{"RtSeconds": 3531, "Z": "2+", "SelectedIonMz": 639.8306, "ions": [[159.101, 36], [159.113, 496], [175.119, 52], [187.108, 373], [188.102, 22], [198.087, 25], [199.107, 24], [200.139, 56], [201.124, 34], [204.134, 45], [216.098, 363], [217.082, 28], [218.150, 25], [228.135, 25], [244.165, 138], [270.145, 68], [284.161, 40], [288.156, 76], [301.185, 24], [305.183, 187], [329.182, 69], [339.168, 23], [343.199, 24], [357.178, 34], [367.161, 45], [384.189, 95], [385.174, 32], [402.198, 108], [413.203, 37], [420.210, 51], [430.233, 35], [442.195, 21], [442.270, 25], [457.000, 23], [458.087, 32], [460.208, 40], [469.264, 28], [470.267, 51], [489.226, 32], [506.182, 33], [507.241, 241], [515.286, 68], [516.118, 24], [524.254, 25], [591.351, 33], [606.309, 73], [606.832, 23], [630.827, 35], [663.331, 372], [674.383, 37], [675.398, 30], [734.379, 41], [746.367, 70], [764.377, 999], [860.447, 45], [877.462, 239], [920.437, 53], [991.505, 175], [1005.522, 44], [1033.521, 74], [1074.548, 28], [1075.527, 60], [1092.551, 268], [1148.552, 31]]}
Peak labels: 159.113 = a2, 187.108 = b2, 188.102 = internal TN-CO, 198.087 = internal TN-H2O, 200.139 = internal NI-CO, 201.124 = internal VT, 204.134 = y2, 216.098 = internal TN, 217.082 = internal DT, 228.135 = internal NI, 270.145 = b3-H2O, 288.156 = b3, 305.183 = y3, 329.182 = internal TNI, 384.189 = b4-H2O, 385.174 = b4-NH3, 402.198 = b4, 420.210 = y4, 430.233 = y9-H2O++, 489.226 = y5-H2O, 507.241 = y5, 515.286 = b5, 606.309 = y6, 630.827 = p-H2O++, 663.331 = y7, 746.367 = y8-H2O, 764.377 = y8, 877.462 = y9, 991.505 = y10, 1074.548 = y11-H2O, 1075.527 = b11, 1092.551 = y11
Best match: SVTNITGVSDTGK
Est. probability: 0.99
Lower-ranked matches: none
Modifications: none; Calculated monoisotopic mass: 1277.6463 Da; Explained intensity: 80%; Bonds covered: 10 of 12; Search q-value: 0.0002; Protein: KaiC domain-containing protein (aq_204, O66582); Residues: 71-83; Taxon: Aquifex aeolicus; Termini: one end was not made by the enzyme; Residues whose order the peaks leave open: S1-V2, G12-K13

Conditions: Organism of origin: Aquifex aeolicus. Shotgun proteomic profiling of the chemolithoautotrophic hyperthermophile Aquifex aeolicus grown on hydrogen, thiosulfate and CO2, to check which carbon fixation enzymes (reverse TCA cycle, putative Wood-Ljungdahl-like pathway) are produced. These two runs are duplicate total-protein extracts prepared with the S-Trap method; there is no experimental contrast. Sample details: strain: VF5; material: cells; medium: SME mineral medium with thiosulfate under H2/CO2; time: late exponential phase; extract: total protein extract (5% SDS), S-Trap digestion. Digestion: trypsin. The spectra come from Q Exactive, and fragmentation was by HCD.